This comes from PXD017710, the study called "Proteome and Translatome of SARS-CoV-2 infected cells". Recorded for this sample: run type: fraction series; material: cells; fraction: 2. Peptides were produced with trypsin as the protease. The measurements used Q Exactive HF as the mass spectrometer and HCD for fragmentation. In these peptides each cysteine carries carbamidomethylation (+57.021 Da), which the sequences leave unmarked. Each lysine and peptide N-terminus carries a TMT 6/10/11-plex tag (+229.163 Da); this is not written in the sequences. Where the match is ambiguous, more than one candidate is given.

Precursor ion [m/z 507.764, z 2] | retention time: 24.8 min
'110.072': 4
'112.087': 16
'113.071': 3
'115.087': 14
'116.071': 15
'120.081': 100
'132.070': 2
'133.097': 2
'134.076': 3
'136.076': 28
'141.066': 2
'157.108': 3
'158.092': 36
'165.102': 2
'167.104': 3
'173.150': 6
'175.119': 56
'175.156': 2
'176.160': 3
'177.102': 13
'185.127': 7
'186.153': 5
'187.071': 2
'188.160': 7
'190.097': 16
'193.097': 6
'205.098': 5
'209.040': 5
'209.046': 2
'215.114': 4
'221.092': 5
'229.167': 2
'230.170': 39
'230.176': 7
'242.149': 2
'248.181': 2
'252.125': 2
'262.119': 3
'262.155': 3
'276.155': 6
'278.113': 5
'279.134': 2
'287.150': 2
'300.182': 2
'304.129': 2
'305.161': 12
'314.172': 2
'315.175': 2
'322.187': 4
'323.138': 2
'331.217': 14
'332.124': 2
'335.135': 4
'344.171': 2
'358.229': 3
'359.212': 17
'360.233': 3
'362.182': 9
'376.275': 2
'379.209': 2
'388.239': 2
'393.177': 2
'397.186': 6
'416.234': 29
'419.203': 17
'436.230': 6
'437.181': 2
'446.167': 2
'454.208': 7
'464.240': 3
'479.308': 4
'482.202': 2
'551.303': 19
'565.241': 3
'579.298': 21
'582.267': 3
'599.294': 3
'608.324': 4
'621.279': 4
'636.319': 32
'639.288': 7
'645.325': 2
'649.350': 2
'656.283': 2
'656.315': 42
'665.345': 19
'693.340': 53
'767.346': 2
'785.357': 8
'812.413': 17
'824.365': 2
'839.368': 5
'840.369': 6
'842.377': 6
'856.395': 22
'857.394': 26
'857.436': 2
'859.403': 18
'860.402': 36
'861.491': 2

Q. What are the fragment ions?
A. y1 +R = 175.119; y2 +F = 322.187; y3 +G = 379.209; y4 +G = 436.230; y5 +Y = 599.294; y6 +G = 656.315; b1 +E = 359.212; b2 +G = 416.234; b3 +Y = 579.298; b4 +G = 636.319; b5 +G = 693.340; y1-H2O = 157.108; y1-NH3 = 158.092; y2-NH3 = 305.161; y3-NH3 = 362.182; y4-NH3 = 419.203; y5-NH3 = 582.267; y6-NH3 = 639.288; a1 = 331.217; a2 = 388.239; a3 = 551.303; a4 = 608.324; a5 = 665.345; int(GF-CO) = 177.102; int(GY-CO) = 193.097; int(GF) = 205.098; int(GY) = 221.092; int(GGF) = 262.119; int(GYG) = 278.113; int(GYGG) = 335.135; R-NH3 immonium = 112.087; F immonium = 120.081; Y immonium = 136.076; tag ion = 230.170

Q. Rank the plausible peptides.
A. EGYGGFR
Reliability: 99%

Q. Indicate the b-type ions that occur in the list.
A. b1, b2, b3, b4 and b5.